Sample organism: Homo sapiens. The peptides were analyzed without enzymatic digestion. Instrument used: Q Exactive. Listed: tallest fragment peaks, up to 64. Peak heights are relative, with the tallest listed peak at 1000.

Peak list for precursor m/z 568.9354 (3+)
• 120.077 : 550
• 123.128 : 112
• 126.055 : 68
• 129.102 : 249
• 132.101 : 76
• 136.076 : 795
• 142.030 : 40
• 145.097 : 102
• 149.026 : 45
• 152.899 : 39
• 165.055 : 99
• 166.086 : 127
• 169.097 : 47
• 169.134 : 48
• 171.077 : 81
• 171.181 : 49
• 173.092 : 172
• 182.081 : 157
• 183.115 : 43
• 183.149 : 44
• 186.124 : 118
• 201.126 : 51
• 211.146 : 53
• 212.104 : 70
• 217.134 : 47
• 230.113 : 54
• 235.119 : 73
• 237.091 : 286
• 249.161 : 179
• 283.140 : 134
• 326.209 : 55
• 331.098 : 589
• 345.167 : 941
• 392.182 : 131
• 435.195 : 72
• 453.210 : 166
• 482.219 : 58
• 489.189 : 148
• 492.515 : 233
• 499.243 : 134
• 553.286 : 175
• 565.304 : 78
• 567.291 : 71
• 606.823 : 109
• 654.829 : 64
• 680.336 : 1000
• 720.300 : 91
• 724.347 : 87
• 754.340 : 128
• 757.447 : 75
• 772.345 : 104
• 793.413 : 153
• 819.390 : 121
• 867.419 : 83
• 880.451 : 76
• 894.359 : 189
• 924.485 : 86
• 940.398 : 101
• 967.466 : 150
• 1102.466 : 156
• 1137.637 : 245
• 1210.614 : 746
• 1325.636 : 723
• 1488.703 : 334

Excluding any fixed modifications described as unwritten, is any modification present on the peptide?
No, nothing to report.

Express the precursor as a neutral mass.
The m/z less the proton mass (1.00728), all multiplied by 3, is 1703.784 Da.

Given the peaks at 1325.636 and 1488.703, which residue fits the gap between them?
The spacing of 163.067 matches tyrosine (Y), whose residue mass is 163.063.

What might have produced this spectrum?
ESYDSRSSLGGRDLY
Assignment confidence: 0.99

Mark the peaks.
mz,ion
136.08,Y immonium
182.08,y1
392.18,y3-H2O
553.29,y10-H2O^2+
680.34,y6
720.30,b6-H2O
793.41,y7
880.45,y8
894.36,b8-H2O
967.47,y9
1210.61,y11
1325.64,y12
1488.70,y13

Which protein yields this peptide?
DBIRD complex subunit ZNF326 (ZNF326, Q5BKZ1), residues 75 to 89.

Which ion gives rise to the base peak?
The signal at m/z 680.336 is annotated y6: the last 6 residues (GGRDLY), charge 1+.